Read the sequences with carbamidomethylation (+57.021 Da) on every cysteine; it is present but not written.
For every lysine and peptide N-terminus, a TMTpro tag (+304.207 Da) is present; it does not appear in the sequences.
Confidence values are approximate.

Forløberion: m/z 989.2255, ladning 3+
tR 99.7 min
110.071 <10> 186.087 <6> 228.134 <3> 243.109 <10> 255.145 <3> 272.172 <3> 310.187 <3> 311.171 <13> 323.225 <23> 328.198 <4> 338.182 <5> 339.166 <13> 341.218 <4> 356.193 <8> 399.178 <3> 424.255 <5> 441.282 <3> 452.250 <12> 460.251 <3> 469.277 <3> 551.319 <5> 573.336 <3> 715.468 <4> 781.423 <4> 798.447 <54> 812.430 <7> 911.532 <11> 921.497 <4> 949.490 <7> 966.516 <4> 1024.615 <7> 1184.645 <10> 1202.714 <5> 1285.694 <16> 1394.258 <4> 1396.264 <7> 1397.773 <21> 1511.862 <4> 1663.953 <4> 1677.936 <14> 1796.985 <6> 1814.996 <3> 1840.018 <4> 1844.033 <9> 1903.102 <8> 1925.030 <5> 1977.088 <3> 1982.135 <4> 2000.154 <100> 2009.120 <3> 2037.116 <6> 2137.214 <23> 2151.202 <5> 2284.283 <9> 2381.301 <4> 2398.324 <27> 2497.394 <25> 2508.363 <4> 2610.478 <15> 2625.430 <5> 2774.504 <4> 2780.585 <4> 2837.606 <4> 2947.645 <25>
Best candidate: QGGLLVNFHPSILTCLLPQLTSPR
Posterior probability: 90%
Modified residues: only the fixed ones | Formula: C128[13C]7H222N34[15N]2O36S | Share of listed intensity explained: 28% | Backbone bonds with an ion: 9 of 23 | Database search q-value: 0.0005 | Protein match: Cullin-associated NEDD8-dissociated protein 1 (Cand1, P97536) | Position in protein: 165-188 | Protein's organism: Rattus norvegicus | Precursor neutral mass: 2964.655 Da
Peak annotations: 110.07 [immonium H], 228.13 [internal GGL], 255.15 [y2-NH3], 272.17 [y2], 341.22 [internal GGLL], 399.18 [internal NFH], 460.25 [y4], 573.34 [y5], 781.42 [y7-NH3], 798.45 [y7], 911.53 [y8], 1024.62 [y9], 1184.65 [y10], 1285.69 [y11], 1511.86 [y13], 1663.95 [b13-NH3], 1677.94 [y15-H2O], 1815.00 [y16-H2O], 1925.03 [b15-NH3], 2037.12 [b16-H2O], 2151.20 [b17-NH3], 2774.50 [b23-NH3]

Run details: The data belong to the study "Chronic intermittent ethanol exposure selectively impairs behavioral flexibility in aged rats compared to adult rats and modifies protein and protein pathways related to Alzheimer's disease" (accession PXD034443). The sample derives from Rattus norvegicus. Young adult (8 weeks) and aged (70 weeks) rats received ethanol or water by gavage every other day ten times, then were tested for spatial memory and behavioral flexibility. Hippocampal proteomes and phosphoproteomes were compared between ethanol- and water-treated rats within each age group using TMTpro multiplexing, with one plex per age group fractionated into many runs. The sample: material: hippocampus; time: young adult (8 weeks old at start); tmt mix: ethanol gavage and water gavage rats; fraction: 5. Proteins were proteolysed with trypsin. Spectra were acquired on Q Exactive HF.